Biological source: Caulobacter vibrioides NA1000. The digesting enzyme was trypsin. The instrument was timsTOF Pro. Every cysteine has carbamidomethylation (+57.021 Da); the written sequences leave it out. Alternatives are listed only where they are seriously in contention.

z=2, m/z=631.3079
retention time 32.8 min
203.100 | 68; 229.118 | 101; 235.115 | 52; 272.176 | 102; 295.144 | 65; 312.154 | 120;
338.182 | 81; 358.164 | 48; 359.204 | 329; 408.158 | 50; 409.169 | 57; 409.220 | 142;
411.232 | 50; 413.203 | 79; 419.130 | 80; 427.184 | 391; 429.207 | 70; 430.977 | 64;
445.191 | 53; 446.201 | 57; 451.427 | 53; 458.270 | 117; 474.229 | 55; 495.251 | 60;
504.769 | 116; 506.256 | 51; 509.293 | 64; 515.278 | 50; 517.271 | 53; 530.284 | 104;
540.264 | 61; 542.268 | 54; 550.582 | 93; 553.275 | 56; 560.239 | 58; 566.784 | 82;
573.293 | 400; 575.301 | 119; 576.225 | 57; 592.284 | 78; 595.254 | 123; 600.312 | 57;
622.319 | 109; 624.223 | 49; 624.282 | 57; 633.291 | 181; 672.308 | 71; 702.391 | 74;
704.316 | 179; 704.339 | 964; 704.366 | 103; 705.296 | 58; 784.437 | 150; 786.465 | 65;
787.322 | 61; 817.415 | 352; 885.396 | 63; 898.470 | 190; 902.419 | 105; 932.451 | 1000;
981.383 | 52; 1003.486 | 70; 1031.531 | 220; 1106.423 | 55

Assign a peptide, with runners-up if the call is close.
ETVDLMDVSPR - confident

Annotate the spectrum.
[(272.176, "y2"), (359.204, "y3"), (458.270, "y4"), (573.293, "y5"), (704.339, "y6"), (817.415, "y7"), (409.220, "y7++"), (932.451, "y8"), (1031.531, "y9"), (566.784, "y10++"), (445.191, "b4"), (312.154, "b3-H2O"), (427.184, "b4-H2O"), (540.264, "b5-H2O"), (885.396, "b8-H2O"), (203.100, "a2"), (229.118, "internal DL")]